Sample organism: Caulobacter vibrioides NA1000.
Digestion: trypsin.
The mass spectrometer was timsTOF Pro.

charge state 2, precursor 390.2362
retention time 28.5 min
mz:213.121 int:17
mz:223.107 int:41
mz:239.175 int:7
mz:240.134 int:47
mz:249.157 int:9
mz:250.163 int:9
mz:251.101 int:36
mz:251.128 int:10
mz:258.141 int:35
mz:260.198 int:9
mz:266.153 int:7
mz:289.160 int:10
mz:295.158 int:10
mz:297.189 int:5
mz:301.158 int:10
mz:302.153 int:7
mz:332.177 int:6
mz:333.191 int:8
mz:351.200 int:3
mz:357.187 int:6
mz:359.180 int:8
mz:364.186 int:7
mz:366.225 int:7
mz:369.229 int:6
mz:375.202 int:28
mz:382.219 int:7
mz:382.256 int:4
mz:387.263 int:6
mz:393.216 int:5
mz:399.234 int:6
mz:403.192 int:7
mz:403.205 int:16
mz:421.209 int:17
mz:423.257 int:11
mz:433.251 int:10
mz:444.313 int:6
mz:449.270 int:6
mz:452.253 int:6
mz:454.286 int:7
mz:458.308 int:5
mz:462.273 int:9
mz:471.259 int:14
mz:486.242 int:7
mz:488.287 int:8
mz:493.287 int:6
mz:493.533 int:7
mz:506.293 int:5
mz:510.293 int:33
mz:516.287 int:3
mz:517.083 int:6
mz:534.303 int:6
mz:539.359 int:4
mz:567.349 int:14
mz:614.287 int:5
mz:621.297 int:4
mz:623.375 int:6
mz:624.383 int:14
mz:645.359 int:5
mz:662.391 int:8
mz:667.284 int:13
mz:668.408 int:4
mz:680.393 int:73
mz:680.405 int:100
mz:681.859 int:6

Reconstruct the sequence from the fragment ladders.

For the precursor at m/z 390.2362 in charge state 2+, the neutral mass is 778.458 Da.

y ladder as read from the C-terminus, with water plus a proton (19.018) as the base:
y2 260.198: +241.180 = perhaps K + L/I (order unknown)
y3 423.257: +163.059 = Y
y4 510.293: +87.036 = S
y5 623.375: +113.082 = L/I
y6 680.393: +57.018 = G
Mass difference, last y ion to MH+: 99.07 = V

Combined: VGLSY[241.180 Da]. These steps give only the mass of each gap. L = Leu or Ile.

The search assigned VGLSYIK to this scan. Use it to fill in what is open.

Gap 241.180 -> IK (241.179)
Whole peptide: calculated 778.459 Da, measured 778.458.

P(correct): 0.98
Marked peaks:
- 680.393: y6
- 510.293: y4
- 423.257: y3
- 260.198: y2
- 662.391: y6-H2O
- 623.375: y5